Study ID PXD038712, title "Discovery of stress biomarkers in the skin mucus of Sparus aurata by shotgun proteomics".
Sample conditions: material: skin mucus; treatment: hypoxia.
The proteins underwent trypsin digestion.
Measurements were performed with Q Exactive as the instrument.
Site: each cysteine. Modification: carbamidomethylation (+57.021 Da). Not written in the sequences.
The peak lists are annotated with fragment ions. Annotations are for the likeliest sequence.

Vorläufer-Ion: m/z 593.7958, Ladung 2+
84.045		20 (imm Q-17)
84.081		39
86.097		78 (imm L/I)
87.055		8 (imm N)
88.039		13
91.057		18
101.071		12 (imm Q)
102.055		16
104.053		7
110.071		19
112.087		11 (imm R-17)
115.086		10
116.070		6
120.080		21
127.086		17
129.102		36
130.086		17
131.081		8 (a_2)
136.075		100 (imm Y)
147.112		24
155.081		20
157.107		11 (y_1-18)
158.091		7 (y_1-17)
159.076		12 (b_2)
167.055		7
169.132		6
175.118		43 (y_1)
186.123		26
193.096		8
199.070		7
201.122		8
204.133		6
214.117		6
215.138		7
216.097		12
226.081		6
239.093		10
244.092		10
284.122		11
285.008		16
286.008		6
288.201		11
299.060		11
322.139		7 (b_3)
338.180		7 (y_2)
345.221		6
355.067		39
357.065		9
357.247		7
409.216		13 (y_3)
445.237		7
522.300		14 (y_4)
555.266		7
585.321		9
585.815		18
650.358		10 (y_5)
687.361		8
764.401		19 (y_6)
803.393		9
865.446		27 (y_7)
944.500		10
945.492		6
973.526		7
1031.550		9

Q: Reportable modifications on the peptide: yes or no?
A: Modifications to report: none.

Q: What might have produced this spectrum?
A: TGYTNQLAYR, 0.99

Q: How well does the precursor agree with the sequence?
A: The m/z calculates to 593.7962, so the error is -0.7 ppm.

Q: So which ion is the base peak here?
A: The annotation at m/z 136.075 is imm Y, which stands for the immonium ion of tyrosine.

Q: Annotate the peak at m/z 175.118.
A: m/z 175.118 = y_1; the last residue (R), charge 1+.

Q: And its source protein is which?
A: Complement component c3 (C3, F8R6K2), residues 1044 to 1053 (not unique: other genes encoding it, 1).